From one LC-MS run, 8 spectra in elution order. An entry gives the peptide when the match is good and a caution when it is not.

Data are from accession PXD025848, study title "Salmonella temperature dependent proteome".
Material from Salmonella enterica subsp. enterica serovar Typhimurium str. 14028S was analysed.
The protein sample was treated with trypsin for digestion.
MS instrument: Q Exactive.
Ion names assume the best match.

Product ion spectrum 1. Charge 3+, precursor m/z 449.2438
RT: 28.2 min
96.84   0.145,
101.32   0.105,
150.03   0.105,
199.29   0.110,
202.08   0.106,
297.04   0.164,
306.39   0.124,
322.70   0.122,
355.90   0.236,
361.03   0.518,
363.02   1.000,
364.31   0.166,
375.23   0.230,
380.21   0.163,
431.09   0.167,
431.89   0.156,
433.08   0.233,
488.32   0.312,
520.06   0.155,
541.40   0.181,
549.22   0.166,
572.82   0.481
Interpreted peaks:
202.08  b2
375.23  y3
488.32  y4
572.82  y9²⁺
Plausible peptides:
#1 SNEERNKLVTR (90%)
Modifications: none
Precursor mass error: -1.0 ppm

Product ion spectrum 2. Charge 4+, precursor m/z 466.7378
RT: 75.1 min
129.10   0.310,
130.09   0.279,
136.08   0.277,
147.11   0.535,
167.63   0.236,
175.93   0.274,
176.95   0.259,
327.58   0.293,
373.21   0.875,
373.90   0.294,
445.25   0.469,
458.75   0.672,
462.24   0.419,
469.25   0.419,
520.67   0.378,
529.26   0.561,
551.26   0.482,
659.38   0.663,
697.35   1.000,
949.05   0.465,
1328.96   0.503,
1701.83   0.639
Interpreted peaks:
129.10  y1-H2O
130.09  y1-NH3
147.11  y1
373.21  y3
462.24  y9²⁺
529.26  b5
697.35  b7
Plausible peptides:
#1 DGKEVPALMAGGHLDPEK (90%)
Modifications: none
Precursor mass error: +1.3 ppm

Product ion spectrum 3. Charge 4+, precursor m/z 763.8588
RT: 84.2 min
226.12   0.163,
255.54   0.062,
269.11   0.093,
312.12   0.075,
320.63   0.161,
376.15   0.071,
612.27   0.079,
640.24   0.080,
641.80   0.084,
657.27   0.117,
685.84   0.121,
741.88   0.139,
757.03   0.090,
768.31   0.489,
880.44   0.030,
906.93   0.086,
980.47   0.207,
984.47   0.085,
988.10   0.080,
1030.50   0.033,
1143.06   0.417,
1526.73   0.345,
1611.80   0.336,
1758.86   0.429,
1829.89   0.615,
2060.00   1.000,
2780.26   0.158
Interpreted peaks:
226.12  internal QP
269.11  b2
312.12  b5-NH3²⁺
320.63  b5²⁺
376.15  b6-NH3²⁺
640.24  b5
741.88  y13²⁺
768.31  b6
906.93  y16-NH3²⁺
1030.50  y18²⁺
1143.06  y20²⁺
1611.80  y14
1758.86  y15
1829.89  y16
2060.00  y18
Plausible peptides:
#1 MHENQQPQTEAFELSAAEREAIEHEK (90%)
Modifications: none
Precursor mass error: +2.2 ppm

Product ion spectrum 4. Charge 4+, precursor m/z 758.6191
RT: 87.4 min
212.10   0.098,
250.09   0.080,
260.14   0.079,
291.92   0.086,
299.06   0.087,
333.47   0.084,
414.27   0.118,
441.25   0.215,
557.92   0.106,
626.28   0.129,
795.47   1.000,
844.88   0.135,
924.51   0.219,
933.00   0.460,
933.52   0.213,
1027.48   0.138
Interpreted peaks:
414.27  y4
626.28  b5
795.47  y8
844.88  b15²⁺
924.51  y9
Plausible peptides:
#1 HQC(cam)SLIDAKDTFSANYQQEPGVQGPLK (60%)

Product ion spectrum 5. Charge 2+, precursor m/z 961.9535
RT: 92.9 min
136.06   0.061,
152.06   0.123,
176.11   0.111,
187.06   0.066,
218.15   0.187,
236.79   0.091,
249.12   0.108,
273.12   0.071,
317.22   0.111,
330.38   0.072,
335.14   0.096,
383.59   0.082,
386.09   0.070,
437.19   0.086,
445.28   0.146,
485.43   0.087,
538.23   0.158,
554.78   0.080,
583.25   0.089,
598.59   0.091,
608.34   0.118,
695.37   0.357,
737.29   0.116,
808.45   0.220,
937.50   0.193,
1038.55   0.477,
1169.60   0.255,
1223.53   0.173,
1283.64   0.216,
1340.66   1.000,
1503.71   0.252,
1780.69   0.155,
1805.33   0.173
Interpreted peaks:
218.15  y2
249.12  b2
273.12  internal TGN
317.22  y3
335.14  internal GNY
445.28  y4
583.25  b5
608.34  y5
695.37  y6
737.29  b7-NH3
808.45  y7
937.50  y8
1038.55  y9
1169.60  y10
1283.64  y11
1340.66  y12
1503.71  y13
Plausible peptides:
#1 FTGNYGNMTEISYQVAK (99%)
Modifications: none
Precursor mass error: +2.3 ppm

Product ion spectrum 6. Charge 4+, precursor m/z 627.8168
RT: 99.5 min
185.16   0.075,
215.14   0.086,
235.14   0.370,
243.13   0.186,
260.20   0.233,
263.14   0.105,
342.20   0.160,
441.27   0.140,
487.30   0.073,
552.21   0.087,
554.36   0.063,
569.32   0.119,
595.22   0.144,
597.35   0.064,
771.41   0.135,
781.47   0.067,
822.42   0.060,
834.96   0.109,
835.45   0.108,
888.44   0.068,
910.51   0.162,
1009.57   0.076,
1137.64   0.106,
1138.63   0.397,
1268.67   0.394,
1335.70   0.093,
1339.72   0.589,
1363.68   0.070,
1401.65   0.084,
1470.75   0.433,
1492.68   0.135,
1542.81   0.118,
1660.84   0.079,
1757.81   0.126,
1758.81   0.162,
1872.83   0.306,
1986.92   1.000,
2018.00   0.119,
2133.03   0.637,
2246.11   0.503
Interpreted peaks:
235.14  a2
260.20  y2
263.14  b2
822.42  y13-NH3²⁺
888.44  y14²⁺
1660.84  y13
2018.00  y16
2133.03  y17
2246.11  y18
Plausible peptides:
#1 YVIDELDQIC(cam)QRDRSELDLK (90%)
Modifications: carbamidomethylation on C10
Precursor mass error: +2.2 ppm
Further peaks fit a co-eluting peptide: IEVVIANNDAMAMGAVEALKAHNK, 4+, precursor 628.08. Ions: b2 243.13, b3 342.20, b4 441.27, b5 554.36, y5 597.35, y7 781.47, y8 910.51, y11 1137.64, y13 1339.72, y14 1470.75

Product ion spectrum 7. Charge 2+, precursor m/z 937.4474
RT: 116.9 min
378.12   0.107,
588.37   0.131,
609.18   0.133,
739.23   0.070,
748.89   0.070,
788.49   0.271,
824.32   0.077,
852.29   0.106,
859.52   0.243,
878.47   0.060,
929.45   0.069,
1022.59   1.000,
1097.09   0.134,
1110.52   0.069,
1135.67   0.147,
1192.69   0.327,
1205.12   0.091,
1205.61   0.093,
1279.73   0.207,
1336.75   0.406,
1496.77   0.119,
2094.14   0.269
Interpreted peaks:
378.12  b3
588.37  y5
739.23  b7
748.89  y14²⁺
788.49  y7
852.29  b8
859.52  y8
1022.59  y9
1135.67  y10
1192.69  y11
1279.73  y12
1336.75  y13
1496.77  y14
Plausible peptides:
#1 MMDC(cam)GSGIYASINTLLK (99%)
Modifications: carbamidomethylation on C4
Precursor mass error: +1.0 ppm

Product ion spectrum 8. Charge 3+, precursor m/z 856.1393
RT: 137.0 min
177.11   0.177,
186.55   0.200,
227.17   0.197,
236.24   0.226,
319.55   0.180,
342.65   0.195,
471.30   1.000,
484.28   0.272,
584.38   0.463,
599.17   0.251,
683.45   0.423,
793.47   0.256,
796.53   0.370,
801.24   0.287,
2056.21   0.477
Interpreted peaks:
227.17  b2
471.30  y5
484.28  b5
584.38  y6
683.45  y7
793.47  b8
796.53  y8
Plausible peptides:
#1 LLADAPLVEVADGDYDIIVLPGGIK (45%)
#2 LLADAPLVEVADGDYDIIVLPGGLK (45%)
Mass alone cannot separate the I and L versions.